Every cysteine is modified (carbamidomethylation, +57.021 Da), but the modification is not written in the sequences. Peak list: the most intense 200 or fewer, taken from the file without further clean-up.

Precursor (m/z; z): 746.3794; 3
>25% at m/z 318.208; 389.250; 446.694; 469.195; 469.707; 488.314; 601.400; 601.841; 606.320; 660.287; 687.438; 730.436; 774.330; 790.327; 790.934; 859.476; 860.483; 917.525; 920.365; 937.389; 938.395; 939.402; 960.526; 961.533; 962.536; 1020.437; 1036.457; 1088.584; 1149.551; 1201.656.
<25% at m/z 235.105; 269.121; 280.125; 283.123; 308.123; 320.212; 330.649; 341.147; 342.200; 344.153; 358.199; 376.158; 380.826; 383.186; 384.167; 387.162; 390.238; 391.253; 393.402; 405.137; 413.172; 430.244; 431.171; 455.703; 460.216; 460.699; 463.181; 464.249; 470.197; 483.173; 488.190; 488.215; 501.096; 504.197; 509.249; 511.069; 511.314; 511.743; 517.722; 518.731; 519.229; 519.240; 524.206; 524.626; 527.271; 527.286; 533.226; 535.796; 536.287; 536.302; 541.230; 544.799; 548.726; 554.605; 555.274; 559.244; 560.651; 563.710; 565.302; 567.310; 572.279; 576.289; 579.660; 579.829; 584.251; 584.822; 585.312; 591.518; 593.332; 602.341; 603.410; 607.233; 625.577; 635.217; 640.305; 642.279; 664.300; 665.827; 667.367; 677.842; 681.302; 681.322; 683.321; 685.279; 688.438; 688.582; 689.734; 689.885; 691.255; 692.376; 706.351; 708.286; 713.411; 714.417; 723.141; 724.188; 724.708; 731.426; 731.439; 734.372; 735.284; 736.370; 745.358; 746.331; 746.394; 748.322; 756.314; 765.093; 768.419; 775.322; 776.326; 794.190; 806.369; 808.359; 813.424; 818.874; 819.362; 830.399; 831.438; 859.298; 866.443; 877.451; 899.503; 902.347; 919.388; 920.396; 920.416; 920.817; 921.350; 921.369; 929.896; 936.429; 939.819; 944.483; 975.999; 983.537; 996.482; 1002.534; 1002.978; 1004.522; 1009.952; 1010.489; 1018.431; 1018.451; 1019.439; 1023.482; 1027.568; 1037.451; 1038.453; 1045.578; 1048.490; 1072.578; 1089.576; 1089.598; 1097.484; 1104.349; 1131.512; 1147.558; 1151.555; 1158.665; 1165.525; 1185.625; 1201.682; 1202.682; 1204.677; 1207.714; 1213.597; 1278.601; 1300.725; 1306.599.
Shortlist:
1. TQGGSQTNYVLQTEELVAK[Carbamyl]K [90%]
Chemical formula: C95H157N27O35
Calculated monoisotopic mass: 2236.1335 Da
Share of listed intensity explained: 32%
Measured neutral mass: 2236.116 Da
Order not fixed by the main ion series: T1-Q2, S5-Q6, K19-K20
Fragment ions: 269.121 is b3-H2O, 318.208 is y2, 342.200 is ELV internal, 344.153 is b4, 389.250 is y3, 413.172 is b5-H2O, 430.244 is y7++, 488.190 is QTEE internal, 488.314 is y4, 535.796 is y9-H2O++, 536.287 is y9-NH3++, 536.302 is y9-H2O++ iso1, 541.230 is b6-H2O, 544.799 is y9++, 559.244 is b6, 601.400 is y5, 642.279 is b7-H2O, 660.287 is b7, 713.411 is y6-NH3, 730.436 is y6, 731.439 is y6 iso1, 746.331 is a8, 756.314 is b8-H2O, 774.330 is b8, 831.438 is y14-NH3++, 859.476 is y7, 919.388 is b9-H2O, 920.365 is b9-NH3, 920.396 is b9-H2O iso1, 937.389 is b9, 960.526 is y8, 961.533 is y8 iso1, 975.999 is y17++, 1004.522 is y18++, 1018.451 is b10-H2O, 1019.439 is b10-NH3, 1036.457 is b10, 1037.451 is b10 iso1, 1038.453 is b10 iso2, 1088.584 is y9, 1131.512 is b11-H2O, 1149.551 is b11, 1201.682 is y10, 1202.682 is y10 iso1, 1300.725 is y11

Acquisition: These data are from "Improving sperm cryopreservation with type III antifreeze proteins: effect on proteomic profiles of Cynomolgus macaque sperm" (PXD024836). The study asks how antifreeze protein III (AFP III) protects cynomolgus macaque sperm during cryopreservation. Sperm proteomes of three groups were compared: fresh sperm, sperm frozen-thawed without AFP III, and sperm frozen-thawed with 0.1 µg/ml AFP III. Sample details: organism: Macaca fascicularis; material: sperm. Proteins were subjected to digestion with trypsin. Instrument: timsTOF Pro.